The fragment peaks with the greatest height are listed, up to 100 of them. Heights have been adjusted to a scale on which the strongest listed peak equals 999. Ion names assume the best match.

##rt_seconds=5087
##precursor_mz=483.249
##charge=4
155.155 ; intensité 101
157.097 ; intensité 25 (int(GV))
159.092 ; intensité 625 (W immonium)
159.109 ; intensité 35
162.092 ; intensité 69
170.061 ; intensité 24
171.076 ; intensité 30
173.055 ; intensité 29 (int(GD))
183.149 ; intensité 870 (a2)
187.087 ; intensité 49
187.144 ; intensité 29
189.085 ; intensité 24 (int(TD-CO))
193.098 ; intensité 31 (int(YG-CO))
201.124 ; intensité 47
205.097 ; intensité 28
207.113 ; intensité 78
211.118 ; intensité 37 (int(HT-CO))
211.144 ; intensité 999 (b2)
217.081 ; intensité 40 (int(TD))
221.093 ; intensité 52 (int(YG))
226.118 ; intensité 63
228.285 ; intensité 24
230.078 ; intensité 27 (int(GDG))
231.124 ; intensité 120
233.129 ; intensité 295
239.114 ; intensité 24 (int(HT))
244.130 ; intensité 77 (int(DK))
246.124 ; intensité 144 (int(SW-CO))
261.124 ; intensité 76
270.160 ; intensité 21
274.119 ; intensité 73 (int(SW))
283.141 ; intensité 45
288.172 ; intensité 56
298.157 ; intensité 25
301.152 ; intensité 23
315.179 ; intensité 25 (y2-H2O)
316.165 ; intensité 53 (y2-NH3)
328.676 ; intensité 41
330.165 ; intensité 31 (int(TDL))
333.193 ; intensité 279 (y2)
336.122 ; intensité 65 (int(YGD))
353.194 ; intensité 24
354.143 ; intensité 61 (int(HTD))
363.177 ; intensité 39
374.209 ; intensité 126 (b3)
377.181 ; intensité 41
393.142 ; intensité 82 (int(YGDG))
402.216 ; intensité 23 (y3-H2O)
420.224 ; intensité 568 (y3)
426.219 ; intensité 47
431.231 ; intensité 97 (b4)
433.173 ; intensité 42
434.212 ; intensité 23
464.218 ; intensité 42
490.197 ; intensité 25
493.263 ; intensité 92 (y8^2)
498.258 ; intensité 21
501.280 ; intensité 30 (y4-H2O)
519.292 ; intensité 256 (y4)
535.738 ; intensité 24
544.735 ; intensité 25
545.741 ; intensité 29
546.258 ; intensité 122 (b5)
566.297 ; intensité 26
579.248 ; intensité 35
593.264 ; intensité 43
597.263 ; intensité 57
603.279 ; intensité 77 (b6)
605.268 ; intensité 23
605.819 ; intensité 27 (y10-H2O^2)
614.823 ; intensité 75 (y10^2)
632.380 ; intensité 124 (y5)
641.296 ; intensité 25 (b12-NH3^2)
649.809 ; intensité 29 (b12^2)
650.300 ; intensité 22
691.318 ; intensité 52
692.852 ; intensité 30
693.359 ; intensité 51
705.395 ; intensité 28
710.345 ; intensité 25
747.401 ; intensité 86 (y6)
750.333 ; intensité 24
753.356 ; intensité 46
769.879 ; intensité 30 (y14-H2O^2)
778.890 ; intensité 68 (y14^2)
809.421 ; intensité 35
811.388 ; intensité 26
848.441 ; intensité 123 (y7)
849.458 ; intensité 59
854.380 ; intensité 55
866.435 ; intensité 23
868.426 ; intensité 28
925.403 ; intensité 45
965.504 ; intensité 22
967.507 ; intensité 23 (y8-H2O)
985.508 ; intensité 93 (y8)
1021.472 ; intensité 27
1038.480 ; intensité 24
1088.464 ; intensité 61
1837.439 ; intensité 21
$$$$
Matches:
1) [Delta:H(2)C(2)]-IAYGDGVDKHTDLVSWK (prob. 0.85)
Share of listed intensity explained: 69%; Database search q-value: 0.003; Protein: Low molecular mass lipoprotein PBMHP-12 (P09335); Residues: 137-153; Taxon: Bombyx mori; Precursor neutral mass: 1928.967 Da; Order not fixed by the main ion series: I1-A2, D8-K9, W16-K17

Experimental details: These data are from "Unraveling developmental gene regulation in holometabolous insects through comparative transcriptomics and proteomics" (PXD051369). The sample comes from Bombyx mori. Experimental condition: material: whole animal; time: egg, freshly laid (white); stage: egg. For digestion, trypsin was used. Peptides were fragmented with HCD and the spectra were recorded on Orbitrap Exploris 480.